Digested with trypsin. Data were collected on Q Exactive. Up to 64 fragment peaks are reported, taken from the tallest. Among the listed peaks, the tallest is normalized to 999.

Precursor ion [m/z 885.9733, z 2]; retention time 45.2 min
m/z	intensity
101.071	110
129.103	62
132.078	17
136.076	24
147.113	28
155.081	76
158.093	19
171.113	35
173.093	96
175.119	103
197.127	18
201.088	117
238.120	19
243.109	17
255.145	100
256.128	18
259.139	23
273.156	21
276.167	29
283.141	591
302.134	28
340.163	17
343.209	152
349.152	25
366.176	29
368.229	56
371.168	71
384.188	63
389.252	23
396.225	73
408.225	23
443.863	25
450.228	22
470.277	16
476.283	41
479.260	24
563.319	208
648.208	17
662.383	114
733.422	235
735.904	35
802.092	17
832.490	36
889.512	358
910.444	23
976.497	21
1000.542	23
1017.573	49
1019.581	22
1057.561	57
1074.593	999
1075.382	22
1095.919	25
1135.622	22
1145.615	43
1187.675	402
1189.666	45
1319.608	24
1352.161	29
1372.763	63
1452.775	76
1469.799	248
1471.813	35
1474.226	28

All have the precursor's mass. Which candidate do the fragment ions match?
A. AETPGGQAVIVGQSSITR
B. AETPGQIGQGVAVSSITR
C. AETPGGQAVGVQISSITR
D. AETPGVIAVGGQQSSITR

Answer: B
Match counts for b and y ions: 9 for A, 16 for B, 9 for C and 9 for D.

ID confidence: 0.99
Matched peaks:
immonium Q: 101.071
internal-PG: 155.081
y1-NH3: 158.093
internal-IG: 171.113
a2: 173.093
y1: 175.119
b2: 201.088
internal-TPG-H2O: 238.120
internal-GQG: 243.109
internal-TPG: 256.128
y2-NH3: 259.139
y2: 276.167
internal-PGQ: 283.141
b3: 302.134
internal-TPGQ: 384.188
y3: 389.252
internal-PGQI: 396.225
y4: 476.283
y5: 563.319
y6: 662.383
y7: 733.422
y8: 832.490
y9: 889.512
y10-NH3: 1000.542
y10: 1017.573
y11-NH3: 1057.561
y11: 1074.593
y12: 1187.675
y14: 1372.763
y15-NH3: 1452.775
y15: 1469.799